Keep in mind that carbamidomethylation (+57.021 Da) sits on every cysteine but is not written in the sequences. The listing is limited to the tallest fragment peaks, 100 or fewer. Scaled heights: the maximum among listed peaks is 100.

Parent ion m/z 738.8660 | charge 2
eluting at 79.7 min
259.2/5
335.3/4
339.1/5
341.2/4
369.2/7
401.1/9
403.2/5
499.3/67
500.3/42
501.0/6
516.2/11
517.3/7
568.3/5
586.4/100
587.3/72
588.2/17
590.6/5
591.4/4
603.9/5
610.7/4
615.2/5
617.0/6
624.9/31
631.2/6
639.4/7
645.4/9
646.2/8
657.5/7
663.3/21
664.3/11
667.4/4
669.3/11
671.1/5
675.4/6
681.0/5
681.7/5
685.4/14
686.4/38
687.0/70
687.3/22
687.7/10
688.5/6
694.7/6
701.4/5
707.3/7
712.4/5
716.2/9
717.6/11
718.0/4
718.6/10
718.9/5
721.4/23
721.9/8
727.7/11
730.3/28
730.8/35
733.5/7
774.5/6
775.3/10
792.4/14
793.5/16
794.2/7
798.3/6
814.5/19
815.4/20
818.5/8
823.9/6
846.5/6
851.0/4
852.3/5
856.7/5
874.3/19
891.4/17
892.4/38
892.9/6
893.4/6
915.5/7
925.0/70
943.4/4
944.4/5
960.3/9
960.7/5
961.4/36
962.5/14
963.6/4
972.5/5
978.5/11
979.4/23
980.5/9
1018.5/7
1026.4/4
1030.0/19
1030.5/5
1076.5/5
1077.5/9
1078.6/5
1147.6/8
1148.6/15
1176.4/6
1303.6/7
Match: VTEADFEVSPNLR
Probability correct: 0.99
Modifications: none | Molecular formula: C64H101N17O23 | Theoretical neutral mass: 1475.7256 Da | Intensity explained: 30% | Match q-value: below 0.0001 | Protein match: Succinyl-CoA--3-ketoacid-CoA transferase (AB1Y20_008428, A0AB34IQ95) | Protein positions: 205-217 | Organism: Prymnesium parvum | Precursor neutral mass: 1475.717 Da | Order taken from the database: V1-E3, P10-R13
Marked peaks:
401.1,b(4)
499.3,y(4)
516.2,b(5)
568.3,y(5)-H2O
586.4,y(5)
645.4,b(6)-H2O
663.3,b(6)
664.3,b(6) isotope
667.4,y(6)-H2O
685.4,y(6)
730.8,p-NH3^2+
792.4,b(7)
814.5,y(7)
891.4,b(8)
943.4,y(8)-H2O
961.4,y(8)
962.5,y(8) isotope
978.5,b(9)
1076.5,y(9)
1147.6,y(10)

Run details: Sample origin: Prymnesium parvum. The sample: strain: 12B1; material: lyophilized cell pellet; extract: tryptic peptides (urea/SDS lysate). Digestion protease: trypsin. MS2 spectra: CID, acquired on Orbitrap Fusion. Low-resolution MS/MS; allow 0.5 m/z on fragment masses.